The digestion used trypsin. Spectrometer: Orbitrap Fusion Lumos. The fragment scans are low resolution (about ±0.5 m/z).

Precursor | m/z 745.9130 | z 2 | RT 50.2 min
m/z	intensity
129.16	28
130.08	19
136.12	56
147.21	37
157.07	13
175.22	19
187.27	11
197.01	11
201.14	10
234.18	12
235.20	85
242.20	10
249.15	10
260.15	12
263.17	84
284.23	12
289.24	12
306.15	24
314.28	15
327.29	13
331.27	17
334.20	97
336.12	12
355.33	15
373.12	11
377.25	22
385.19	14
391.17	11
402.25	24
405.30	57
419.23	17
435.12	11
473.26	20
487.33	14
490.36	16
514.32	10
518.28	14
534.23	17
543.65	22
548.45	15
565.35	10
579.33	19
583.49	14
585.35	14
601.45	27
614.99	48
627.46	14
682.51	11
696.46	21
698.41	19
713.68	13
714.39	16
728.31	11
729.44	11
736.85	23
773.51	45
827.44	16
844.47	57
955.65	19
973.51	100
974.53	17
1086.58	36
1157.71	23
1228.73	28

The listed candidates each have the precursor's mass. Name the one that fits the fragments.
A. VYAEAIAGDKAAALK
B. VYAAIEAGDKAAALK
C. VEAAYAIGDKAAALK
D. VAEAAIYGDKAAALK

Answer: B (VYAAIEAGDKAAALK). b and y ions matched: 17 for A, 21 for B, 9 for C and 8 for D.

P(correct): 0.99
Fragment assignments: 129.16 = y1-18, 136.12 = immonium Y, 147.21 = y1, 235.20 = a2, 242.20 = y2-18, 260.15 = y2, 263.17 = b2, 306.15 = a3, 314.28 = y3-17, 331.27 = y3, 334.20 = b3, 377.25 = a4, 385.19 = y4-17, 402.25 = y4, 405.30 = b4, 473.26 = y5, 487.33 = y10^2, 490.36 = a5, 518.28 = b5, 579.33 = y12^2, 583.49 = y6-18, 601.45 = y6, 614.99 = y13^2, 696.46 = y14^2, 698.41 = y7-18, 736.85 = p-18^2, 773.51 = y8, 827.44 = y9-17, 844.47 = y9, 973.51 = y10, 974.53 = y10 isotope, 1086.58 = y11, 1157.71 = y12, 1228.73 = y13